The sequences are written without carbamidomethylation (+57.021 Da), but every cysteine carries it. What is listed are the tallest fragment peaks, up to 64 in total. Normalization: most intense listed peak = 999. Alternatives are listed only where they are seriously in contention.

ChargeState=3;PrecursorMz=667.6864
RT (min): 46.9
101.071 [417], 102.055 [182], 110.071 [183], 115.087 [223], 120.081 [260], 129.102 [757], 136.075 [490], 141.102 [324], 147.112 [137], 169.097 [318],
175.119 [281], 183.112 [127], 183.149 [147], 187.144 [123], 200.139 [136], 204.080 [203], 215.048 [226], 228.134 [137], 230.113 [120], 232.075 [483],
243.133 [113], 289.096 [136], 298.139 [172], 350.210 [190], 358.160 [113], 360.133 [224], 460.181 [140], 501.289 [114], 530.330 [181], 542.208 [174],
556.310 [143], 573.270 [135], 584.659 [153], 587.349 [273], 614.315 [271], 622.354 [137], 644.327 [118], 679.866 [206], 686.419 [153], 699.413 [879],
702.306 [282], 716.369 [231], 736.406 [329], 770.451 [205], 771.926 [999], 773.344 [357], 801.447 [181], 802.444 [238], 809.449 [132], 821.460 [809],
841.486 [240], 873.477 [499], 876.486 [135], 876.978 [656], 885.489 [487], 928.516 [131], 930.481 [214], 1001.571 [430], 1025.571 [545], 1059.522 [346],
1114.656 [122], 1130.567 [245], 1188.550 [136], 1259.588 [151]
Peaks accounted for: 101.071 immonium Q, 102.055 immonium E, 175.119 y1, 204.080 a2, 232.075 b2, 358.160 LDE internal, 360.133 b3, 501.289 y8^2+, 622.354 y10^2+, 679.866 y11^2+, 736.406 y12^2+, 771.926 y13^2+, 802.444 y6, 821.460 y14^2+, 873.477 y7, 876.486 y15-H2O^2+, 876.978 y15-NH3^2+, 885.489 y15^2+, 1001.571 y8, 1114.656 y9
Proposed peptide: ACQVALDEIKAEIEKQR (0.99)
PTMs: only the fixed ones; Elemental formula: C84H145N25O29S; Bonds covered: 11 of 16; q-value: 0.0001; Measured neutral mass: 2000.037 Da; Order taken from the database: A1-C2, E12-Q16

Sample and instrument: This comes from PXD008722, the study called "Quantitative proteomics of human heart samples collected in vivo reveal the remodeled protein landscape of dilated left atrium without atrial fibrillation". Origin (species): Homo sapiens. Conditions of this sample: material: right atrium biopsy; clinical group: mitral valve regurgitation; fraction: 4. Digestion of the proteins employed trypsin. For these measurements the instrument was Q Exactive and fragmentation was done by HCD.